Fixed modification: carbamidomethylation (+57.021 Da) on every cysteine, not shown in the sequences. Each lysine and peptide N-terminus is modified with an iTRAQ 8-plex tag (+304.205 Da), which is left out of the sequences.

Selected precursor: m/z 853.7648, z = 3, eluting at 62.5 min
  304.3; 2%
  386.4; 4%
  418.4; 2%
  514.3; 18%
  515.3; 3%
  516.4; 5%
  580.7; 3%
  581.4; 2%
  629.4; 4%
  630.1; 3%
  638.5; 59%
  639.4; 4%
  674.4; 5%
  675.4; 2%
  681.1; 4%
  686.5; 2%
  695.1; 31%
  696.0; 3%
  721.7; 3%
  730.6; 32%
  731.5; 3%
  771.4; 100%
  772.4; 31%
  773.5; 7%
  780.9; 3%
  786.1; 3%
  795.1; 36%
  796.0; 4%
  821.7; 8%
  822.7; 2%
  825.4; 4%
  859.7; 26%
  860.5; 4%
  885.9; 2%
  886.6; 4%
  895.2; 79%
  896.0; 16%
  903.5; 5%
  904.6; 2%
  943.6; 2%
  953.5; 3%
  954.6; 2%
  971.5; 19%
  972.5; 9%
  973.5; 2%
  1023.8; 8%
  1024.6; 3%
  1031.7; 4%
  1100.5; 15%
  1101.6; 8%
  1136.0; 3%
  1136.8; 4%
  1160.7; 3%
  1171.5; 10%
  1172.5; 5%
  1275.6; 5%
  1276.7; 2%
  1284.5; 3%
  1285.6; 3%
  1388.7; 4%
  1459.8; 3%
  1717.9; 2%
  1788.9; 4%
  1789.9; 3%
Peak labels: {"y5": 514.3, "y6 +C": 674.4, "y7 +P": 771.4, "y7(2+)": 386.4, "y9 +EA": 971.5, "y10 +E": 1100.5, "y11 +A": 1171.5, "y12 +L": 1284.5, "b1 +I": 418.4, "b5": 903.5, "b6 +Q": 1031.7, "b6(2+)": 516.4, "b7 +E": 1160.7, "b8 +D": 1275.6, "b8(2+)": 638.5, "b9 +L": 1388.7, "b9(2+)": 695.1, "b10 +A": 1459.8, "b10(2+)": 730.6, "b11(2+) +E": 795.1, "b12 +E": 1717.9, "b12(2+)": 859.7, "b13 +A": 1788.9, "b13(2+)": 895.2, "b14(2+) +P": 943.6, "b15(2+) +C": 1023.8, "y8-NH3": 825.4, "y9-H2O": 953.5, "b3-NH3": 686.5, "b11-H2O(2+)": 786.1, "y5 M+1": 515.3, "y7 M+1": 772.4, "b5 M+1": 904.6, "y9-H2O M+1": 954.6, "y9 M+1": 972.5, "y10 M+1": 1101.6, "y11 M+1": 1172.5, "b8 M+1": 1276.7, "y12 M+1": 1285.6, "b13 M+1": 1789.9}
Candidates:
  IRESIQEDLAEEAPCPQGGR, probability 99%
Chemical formula: C99[13C]7H175N32[15N]O38S; Theoretical neutral mass: 2558.2702 Da; Precursor error: +0.9 ppm; Matched intensity: 86%; From protein: Phosphatidylinositol 3,4,5-trisphosphate 5-phosphatase 2 (Inppl1, Q9WVR3)

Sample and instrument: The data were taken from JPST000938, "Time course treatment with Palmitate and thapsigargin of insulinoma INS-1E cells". The sample originates from Rattus rattus. Sample details: material: INS-1E insulinoma cells; strain: INS-1E. enzyme=trypsin. The instrument was LTQ Orbitrap Velos, and the fragmentation method was CID. MS2 resolution: low (0.5 m/z tolerance).